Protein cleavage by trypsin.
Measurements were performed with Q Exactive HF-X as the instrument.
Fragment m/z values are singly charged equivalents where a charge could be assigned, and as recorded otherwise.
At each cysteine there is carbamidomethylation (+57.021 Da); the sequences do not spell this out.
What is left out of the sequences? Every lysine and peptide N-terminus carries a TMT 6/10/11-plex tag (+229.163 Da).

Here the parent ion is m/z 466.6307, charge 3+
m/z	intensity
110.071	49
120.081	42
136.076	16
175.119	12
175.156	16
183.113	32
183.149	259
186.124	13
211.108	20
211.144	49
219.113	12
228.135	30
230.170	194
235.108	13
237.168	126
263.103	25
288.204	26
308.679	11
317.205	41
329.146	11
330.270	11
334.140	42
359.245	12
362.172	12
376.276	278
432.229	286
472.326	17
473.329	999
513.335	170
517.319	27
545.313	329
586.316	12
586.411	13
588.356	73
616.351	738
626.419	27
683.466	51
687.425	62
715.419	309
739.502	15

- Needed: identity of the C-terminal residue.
  Lysine, K.

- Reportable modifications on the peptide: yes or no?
  None to report.

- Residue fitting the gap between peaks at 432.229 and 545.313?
  Taking the difference yields 113.084, in agreement with leucine or isoleucine (L/I), residue mass 113.084.

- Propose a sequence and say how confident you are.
  #1 SDIAVPIPK [secure]

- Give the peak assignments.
  473.329 (y2), 616.351 (b4), 545.313 (b3), 715.419 (b5), 432.229 (b2), 376.276 (y1), 183.149 (int(PI-CO)), 230.170 (whole tag), 237.168 (y2^2), 588.356 (a4), 687.425 (a5), 683.466 (y4), 211.144 (int(PI)), 317.205 (b1), 517.319 (a3), 586.411 (y3), 359.245 (y1-NH3)